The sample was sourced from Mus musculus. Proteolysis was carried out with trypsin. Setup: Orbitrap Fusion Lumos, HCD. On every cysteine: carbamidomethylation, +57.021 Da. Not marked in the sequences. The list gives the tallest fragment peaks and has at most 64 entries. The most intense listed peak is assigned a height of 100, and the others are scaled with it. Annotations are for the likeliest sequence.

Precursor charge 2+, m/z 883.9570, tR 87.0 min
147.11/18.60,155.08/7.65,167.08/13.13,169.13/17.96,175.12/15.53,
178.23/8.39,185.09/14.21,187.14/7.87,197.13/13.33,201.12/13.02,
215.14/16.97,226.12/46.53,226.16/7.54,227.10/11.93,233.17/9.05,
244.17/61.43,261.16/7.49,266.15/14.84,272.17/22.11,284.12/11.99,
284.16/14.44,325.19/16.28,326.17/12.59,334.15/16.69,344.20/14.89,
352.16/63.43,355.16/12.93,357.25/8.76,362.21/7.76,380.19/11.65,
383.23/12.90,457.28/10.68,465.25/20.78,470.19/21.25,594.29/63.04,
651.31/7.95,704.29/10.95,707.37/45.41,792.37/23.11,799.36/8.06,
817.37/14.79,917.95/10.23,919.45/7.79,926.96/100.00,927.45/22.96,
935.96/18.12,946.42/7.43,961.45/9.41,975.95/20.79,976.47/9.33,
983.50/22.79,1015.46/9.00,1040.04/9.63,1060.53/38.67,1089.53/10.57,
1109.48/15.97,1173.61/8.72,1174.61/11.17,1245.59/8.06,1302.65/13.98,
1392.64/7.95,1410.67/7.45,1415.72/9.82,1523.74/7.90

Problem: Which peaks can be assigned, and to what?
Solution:
147.11: y1
226.16: y2-H2O
244.17: y2
284.12: int. PDA
326.17: int. IPD
334.15: b3-H2O
352.16: b3
355.16: int. PDAA
357.25: y3
380.19: int. HLE
465.25: b4
470.19: int. PDAAD
594.29: b5
707.37: b6
919.45: b8
1060.53: y10
1173.61: y11
1174.61: y11 isotope
1245.59: b12-H2O
1302.65: y12
1392.64: b13-H2O
1410.67: b13
1415.72: y13
1523.74: b14

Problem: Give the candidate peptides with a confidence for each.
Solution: DVHLEIPDAADSFIPK - confident, 99%

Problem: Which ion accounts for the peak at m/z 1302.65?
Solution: For m/z 1302.65, the assignment is y12: the last 12 residues (EIPDAADSFIPK), charge 1+.

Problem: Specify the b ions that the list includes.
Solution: b3, b4, b5, b6, b8, b13 and b14.

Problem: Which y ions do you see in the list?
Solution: y1, y2, y3, y10, y11, y12 and y13.